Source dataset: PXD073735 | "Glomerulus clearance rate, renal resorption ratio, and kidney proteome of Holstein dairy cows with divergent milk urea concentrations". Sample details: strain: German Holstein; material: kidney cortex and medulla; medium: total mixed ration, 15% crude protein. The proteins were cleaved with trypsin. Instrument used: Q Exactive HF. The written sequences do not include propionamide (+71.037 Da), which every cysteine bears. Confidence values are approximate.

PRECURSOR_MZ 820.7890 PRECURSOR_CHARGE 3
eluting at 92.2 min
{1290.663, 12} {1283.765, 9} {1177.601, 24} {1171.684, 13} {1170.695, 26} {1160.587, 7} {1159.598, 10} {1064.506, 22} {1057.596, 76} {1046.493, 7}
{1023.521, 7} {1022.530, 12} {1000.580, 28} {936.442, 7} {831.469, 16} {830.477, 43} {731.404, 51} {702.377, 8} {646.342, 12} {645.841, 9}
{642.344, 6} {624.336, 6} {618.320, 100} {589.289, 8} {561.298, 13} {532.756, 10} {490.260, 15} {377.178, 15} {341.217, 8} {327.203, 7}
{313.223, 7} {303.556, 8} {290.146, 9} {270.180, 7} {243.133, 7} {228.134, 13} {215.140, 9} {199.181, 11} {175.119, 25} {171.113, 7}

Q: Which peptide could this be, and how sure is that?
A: ELAQSIFM(ox)AGILIGGLVLGALSDR
Match confidence: near certain

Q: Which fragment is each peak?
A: [(618.320, "y6"), (1057.596, "y11"), (731.404, "y7"), (830.477, "y8"), (1000.580, "y10"), (1170.695, "y12"), (175.119, "y1"), (1177.601, "b11"), (1064.506, "b10"), (490.260, "y4"), (377.178, "y3"), (228.134, "int. IGG"), (561.298, "y5"), (1290.663, "b12"), (1283.765, "y13"), (290.146, "y2"), (215.140, "a2"), (341.217, "int. LIGG"), (243.133, "b2"), (327.203, "int. GGLV"), (171.113, "int. GI"), (270.180, "int. GLV"), (936.442, "b8"), (1046.493, "b10-H2O"), (642.344, "b6"), (624.336, "b6-H2O")]

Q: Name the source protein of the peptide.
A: Solute carrier family 22 member 8 (SLC22A8, F1MII8), residues 124 to 147 (shared; other genes: 1).